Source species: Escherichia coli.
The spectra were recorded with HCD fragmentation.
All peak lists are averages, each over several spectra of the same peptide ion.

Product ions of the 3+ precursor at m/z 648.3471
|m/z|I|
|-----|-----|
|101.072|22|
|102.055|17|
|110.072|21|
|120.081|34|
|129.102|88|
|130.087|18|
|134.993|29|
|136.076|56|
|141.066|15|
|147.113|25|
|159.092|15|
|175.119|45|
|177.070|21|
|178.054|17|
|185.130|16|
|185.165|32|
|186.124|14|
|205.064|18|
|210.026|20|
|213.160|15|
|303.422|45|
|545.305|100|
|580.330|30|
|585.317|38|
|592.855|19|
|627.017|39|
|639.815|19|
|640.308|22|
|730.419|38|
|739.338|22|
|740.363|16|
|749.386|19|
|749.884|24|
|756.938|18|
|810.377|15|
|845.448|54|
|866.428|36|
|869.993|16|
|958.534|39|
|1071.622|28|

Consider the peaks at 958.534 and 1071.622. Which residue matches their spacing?
Taking the difference yields 113.088, in agreement with leucine or isoleucine (L/I), residue mass 113.084.

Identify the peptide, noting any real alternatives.
M(+15.99)GPENTLILIDGKPVSSR
Confidence: secure
Other possibilities: nothing close

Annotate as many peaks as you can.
[(175.119, "y1+"), (545.305, "y5+"), (730.419, "y7+"), (845.448, "y8+"), (958.534, "y9+"), (1071.622, "y10+"), (592.855, "y11++"), (756.938, "y14++"), (869.993, "y16++"), (580.330, "y16+++"), (205.064, "b2+"), (141.066, "b2-CH4SO+"), (177.070, "a2+"), (627.017, "parent-CH4SO+++"), (102.055, "immonium E")]